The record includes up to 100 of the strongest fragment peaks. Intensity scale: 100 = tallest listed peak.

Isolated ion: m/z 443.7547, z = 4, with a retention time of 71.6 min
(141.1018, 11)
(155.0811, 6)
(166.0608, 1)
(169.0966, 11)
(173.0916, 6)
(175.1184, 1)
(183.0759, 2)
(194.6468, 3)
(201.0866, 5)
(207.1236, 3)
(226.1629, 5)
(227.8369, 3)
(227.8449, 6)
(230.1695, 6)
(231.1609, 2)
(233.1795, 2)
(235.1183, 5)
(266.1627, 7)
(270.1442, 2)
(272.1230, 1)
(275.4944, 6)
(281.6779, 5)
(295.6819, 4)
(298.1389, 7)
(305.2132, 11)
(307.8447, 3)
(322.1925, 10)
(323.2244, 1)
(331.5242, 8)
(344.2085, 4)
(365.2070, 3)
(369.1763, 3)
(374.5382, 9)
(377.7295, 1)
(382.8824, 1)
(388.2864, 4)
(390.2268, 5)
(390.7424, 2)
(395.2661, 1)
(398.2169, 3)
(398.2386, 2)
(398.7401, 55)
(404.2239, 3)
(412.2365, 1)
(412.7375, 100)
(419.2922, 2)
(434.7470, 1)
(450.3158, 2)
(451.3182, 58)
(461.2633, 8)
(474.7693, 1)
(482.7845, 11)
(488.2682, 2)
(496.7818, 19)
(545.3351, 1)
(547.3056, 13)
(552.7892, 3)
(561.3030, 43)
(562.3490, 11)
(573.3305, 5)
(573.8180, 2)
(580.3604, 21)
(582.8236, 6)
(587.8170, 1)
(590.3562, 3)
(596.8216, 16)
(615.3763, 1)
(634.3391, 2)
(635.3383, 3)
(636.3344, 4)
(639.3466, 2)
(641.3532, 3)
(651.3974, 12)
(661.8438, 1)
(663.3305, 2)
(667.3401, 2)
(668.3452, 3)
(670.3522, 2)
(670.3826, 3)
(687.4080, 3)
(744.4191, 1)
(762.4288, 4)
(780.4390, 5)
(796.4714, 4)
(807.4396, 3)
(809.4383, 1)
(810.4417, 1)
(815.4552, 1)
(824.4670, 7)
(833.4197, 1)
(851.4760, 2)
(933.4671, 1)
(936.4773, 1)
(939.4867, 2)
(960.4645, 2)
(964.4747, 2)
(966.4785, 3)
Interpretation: [+304.2071]-REPHPAEAEK[+304.2071] (confidence 99%)
Modified residues: a TMTpro tag on the N-terminus and a TMTpro tag on K10 | Calculated monoisotopic mass: 1770.9874 Da | Precursor error: +1.3 ppm | Matched intensity: 70% | Neutral mass: 1770.990 Da | Order not shown by the fragments: none
Fragment assignments: 412.74: b4(2+), 451.32: y1, 561.30: b7(2+), 580.36: y2, 496.78: b6(2+), 596.82: b8(2+), 651.40: y3, 305.21: cleaved tag, 562.35: y2-H2O, 141.10: int PA-CO, 169.10: int PA, 374.54: b7(3+), 461.26: b5(2+), 331.52: b6(3+), 298.14: int PAE, 824.47: b4, 173.09: int AE-CO, 275.49: b4(3+), 582.82: y8-H2O(2+), 201.09: int AE, 281.68: y2-H2O(2+), 573.33: b2-NH3, 235.12: int PH, 226.16: y1(2+), 780.44: y4, 295.68: b2(2+), 344.21: b3(2+), 762.43: y4-H2O, 796.47: a4, 207.12: int PH-CO, 590.36: b2, 687.41: b3, 398.22: b8(3+), 404.22: b4-NH3(2+), 369.18: int PAEA, 552.79: b7-NH3(2+), 307.84: b5(3+), 670.38: b3-NH3, 807.44: b4-NH3, 183.08: int AE-H2O, 851.48: y5, 488.27: b6-NH3(2+), 231.16: b1(2+), 272.12: int AEA, 474.77: y6(2+), 587.82: b8-H2O(2+)

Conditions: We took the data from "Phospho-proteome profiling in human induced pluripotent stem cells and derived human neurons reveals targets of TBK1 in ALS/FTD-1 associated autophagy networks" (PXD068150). Sample: Homo sapiens. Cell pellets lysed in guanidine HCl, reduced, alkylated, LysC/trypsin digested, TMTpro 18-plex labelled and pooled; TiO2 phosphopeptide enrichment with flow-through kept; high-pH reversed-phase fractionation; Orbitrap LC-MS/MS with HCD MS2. Sample conditions: method: TMTpro 18-plex, Orbitrap HCD MS2. Digestion protease: trypsin. Fragmentation type: HCD.